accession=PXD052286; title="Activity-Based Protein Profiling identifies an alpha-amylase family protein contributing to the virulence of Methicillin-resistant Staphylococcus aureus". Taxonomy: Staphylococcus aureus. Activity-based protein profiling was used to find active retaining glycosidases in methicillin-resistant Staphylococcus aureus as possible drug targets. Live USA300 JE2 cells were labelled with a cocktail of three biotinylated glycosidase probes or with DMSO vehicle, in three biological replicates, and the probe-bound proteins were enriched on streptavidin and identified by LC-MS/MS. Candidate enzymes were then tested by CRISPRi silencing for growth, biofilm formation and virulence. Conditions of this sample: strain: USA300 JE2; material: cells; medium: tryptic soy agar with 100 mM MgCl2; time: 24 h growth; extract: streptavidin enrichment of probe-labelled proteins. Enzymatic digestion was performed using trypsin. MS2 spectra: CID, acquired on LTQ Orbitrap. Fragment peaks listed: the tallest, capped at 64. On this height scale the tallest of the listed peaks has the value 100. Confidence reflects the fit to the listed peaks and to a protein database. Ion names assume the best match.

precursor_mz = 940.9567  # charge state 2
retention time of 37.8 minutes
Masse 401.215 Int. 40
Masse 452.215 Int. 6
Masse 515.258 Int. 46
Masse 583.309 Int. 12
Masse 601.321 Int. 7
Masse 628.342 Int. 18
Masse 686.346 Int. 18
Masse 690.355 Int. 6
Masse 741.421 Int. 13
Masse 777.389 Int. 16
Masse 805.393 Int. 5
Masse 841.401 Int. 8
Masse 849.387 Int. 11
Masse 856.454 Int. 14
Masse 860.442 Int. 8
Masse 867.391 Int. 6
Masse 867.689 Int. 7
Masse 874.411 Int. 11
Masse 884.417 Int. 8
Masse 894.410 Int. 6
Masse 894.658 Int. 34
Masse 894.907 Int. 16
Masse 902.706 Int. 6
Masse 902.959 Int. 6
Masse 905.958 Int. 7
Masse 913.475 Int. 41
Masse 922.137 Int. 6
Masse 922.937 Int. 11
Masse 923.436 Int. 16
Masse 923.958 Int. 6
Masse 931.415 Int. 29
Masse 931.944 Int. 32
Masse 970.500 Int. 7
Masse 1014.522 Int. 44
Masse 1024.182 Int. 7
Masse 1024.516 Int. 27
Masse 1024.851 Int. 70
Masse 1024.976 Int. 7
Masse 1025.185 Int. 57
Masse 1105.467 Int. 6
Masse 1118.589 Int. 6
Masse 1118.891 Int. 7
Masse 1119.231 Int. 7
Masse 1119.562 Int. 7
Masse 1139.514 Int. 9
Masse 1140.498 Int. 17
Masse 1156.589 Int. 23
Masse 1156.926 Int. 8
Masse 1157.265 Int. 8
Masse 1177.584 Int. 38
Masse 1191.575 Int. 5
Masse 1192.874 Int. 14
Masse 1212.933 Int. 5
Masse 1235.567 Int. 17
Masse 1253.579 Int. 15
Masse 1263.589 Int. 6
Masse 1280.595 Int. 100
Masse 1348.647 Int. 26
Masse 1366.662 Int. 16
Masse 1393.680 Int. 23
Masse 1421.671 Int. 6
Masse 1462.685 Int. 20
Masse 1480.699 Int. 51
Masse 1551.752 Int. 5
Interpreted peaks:
ion	m/z
y3	401.215
y4	515.258
b6-H2O	583.309
b6	601.321
y5	628.342
y6	741.421
b8-H2O	849.387
y7	856.454
b8	867.391
y16 2+	884.417
y8	913.475
precursor-H2O 2+	931.944
y9	1014.522
b11	1140.498
y10	1177.584
b12-H2O	1235.567
b12	1253.579
y11	1280.595
b13-H2O	1348.647
b13	1366.662
y12	1393.680
b14-H2O	1462.685
b14	1480.699
y14	1551.752
Sequence: ISEGTICYTGDILNPER - secure, 99%
Modifications: none
Chemical formula: C80H129N21O29S
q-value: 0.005
From protein: Pyruvate carboxylase (pycA, A0A0H3JRU9)
Location: 669-685
Species: Staphylococcus aureus
Residues whose order the peaks leave open: S2-E3, G4-T5, P15-R17